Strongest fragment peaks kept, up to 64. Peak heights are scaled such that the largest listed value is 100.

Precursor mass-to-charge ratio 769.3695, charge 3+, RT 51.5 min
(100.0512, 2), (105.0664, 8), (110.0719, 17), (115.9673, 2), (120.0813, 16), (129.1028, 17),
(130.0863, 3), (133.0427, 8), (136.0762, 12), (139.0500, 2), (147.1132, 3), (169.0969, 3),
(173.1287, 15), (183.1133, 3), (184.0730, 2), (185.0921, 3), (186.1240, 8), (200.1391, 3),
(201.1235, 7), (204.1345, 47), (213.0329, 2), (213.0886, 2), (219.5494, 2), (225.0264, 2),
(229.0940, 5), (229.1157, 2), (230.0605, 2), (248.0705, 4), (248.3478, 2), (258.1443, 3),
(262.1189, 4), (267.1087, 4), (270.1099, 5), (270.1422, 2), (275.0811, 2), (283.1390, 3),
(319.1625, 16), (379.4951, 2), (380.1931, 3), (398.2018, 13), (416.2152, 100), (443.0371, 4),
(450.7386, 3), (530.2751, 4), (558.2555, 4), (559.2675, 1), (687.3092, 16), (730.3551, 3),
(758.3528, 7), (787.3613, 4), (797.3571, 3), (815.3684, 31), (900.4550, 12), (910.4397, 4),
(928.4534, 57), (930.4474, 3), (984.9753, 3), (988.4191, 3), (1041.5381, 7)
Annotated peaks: 147.11 = y1+ +K | 204.13 = y2+ +G | 319.16 = y3+ +D | 416.22 = y4+ +P | 201.12 = b2+ +SL | 258.14 = b3+ +G | 687.31 = b6+ +YHE | 758.35 = b7+ +A | 815.37 = b8+ +G | 928.45 = b9+ +I | 1041.54 = b10+ +I | 129.10 = y1-H2O+ | 130.09 = y1-NH3+ | 186.12 = y2-H2O+ | 398.20 = y4-H2O+ | 183.11 = b2-H2O+ | 797.36 = b8-H2O+ | 910.44 = b9-H2O+ | 173.13 = a2+ | 730.36 = a7+ | 900.46 = a9+ | 185.09 = internal PD-CO | 213.09 = internal PD | 229.09 = internal NN | 230.06 = internal SC[Carbamidomethyl]-H2O | 248.07 = internal SC[Carbamidomethyl] | 262.12 = internal NF | 267.11 = internal HE | 270.11 = internal PDG | 275.08 = internal C[Carbamidomethyl]N | 110.07 = imm. H | 120.08 = imm. F | 133.04 = imm. C(cam) | 136.08 = imm. Y
Rank 1: SLGYHEAGIISC[Carbamidomethyl]NFNNIPDGK
ID confidence: 99%
Molecular formula: C100H152N28O33S
Share of listed intensity explained: 87%
Bonds covered: 11 of 20
Protein: Acetyltransferase, GNAT family (FUT82_00165, A0A0B7GYB2)
Position in protein: 145-165
Residues whose order the peaks leave open: S1-L2, Y4-E6, S11-I17

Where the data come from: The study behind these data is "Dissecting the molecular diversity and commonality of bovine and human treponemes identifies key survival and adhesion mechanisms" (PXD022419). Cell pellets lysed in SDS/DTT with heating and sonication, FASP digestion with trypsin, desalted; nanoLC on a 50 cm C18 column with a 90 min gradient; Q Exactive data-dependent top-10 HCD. Experimental condition: material: cell pellet. Digestion protease: trypsin. Spectra from Q Exactive.